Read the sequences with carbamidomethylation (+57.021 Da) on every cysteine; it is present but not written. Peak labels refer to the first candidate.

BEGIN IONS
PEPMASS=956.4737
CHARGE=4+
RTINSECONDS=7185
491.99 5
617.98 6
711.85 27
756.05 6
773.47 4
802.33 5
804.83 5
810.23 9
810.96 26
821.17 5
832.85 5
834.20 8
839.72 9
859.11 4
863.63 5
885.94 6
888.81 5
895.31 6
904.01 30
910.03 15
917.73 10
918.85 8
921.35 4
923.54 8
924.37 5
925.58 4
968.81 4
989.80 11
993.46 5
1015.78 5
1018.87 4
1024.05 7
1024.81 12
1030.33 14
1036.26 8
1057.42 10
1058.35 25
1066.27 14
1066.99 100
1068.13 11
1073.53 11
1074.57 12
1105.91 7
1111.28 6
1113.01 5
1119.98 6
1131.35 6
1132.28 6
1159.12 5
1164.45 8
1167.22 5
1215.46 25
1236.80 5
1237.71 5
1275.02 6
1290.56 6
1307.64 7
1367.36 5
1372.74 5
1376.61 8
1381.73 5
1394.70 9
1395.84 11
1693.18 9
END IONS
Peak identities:
mz,ion
839.72,y24^3+
917.73,y26^3+
923.54,b18^2+
989.80,y18^2+
1036.26,y29^3+
1058.35,b21^2+
1066.99,y20^2+
1073.53,b10
1131.35,y21^2+
1215.46,y23^2+
1290.56,b12-17
1307.64,b12
1376.61,b13-18
1394.70,b13
1693.18,y32-18^2+ or y32-17^2+
Peptide candidates:
- DAFSALIQNLYASPAEPGTAPLGTYPHPCVHLTVNT | 0.90
Calculated mass: 3821.8723 Da; Cleavages seen: 8 of 35; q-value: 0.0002; From protein: Eukaryotic translation initiation factor 3 subunit F (eif3f, O43060); Protein's organism: Schizosaccharomyces pombe; Order not shown by the fragments: D1-I7, Q8-L10, Y11-A12, P14-A15, P17-G18, T19-P21, L22-T36

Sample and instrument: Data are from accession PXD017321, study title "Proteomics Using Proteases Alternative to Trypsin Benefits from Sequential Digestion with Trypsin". organism=Schizosaccharomyces pombe OY26. The peptide ions were fragmented by CID; the mass spectrometer was LTQ Orbitrap Elite. Fragments were measured at unit resolution, so match them within 0.5 m/z.